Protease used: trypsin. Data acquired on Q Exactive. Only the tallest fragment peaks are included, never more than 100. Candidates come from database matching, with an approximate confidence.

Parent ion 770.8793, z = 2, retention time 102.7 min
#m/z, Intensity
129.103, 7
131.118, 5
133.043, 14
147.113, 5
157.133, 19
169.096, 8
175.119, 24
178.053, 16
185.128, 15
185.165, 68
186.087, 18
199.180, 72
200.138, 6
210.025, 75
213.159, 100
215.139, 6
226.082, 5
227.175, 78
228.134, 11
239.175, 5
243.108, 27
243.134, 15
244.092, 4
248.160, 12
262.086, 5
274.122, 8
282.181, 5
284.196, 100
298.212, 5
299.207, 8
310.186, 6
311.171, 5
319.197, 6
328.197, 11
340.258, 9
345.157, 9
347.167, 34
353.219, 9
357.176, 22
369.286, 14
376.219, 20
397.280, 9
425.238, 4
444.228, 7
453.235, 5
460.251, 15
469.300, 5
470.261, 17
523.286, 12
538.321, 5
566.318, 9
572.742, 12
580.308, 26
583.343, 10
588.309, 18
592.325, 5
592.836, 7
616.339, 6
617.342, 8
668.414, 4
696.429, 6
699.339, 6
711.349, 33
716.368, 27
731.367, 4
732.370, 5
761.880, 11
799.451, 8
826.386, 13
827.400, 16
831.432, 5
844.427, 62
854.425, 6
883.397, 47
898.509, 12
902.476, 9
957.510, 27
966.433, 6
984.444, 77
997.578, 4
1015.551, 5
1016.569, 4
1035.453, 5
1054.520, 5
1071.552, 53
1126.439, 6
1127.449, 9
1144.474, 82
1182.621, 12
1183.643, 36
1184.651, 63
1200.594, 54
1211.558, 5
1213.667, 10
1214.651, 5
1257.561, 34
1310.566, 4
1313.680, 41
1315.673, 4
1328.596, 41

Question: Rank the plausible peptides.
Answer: VLALC[Carbamidomethyl]TGDMGFGATK
Est. probability: 0.99
Competing matches: none found

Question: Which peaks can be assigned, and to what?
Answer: y1-H2O = 129.103, immonium C(cam) = 133.043, y1 = 147.113, a2 = 185.165, b2 = 213.159, y2 = 248.160, b3 = 284.196, int. LAL = 298.212, y3 = 319.197, int. ALC[Carbamidomethyl] = 345.157, a4 = 369.286, y4 = 376.219, b4 = 397.280, y5 = 523.286, y11++ = 572.742, y6 = 580.308, y7 = 711.349, precursor-H2O++ = 761.880, y9 = 883.397, y10-H2O = 966.433, y10 = 984.444, y11-NH3 = 1127.449, y11 = 1144.474, y12 = 1257.561, y13 = 1328.596
Likely also present: LIIENIQQQIGDR/2 at m/z 770.43, with y1 = 175.119, b2 = 227.175, b3 = 340.258, y3 = 347.167, y4 = 460.251, b4 = 469.300, b5 = 583.343, y5 = 588.309, b6 = 696.429, y6 = 716.368, y7 = 844.427, y8 = 957.510, y9 = 1071.552, y10 = 1200.594, y11 = 1313.680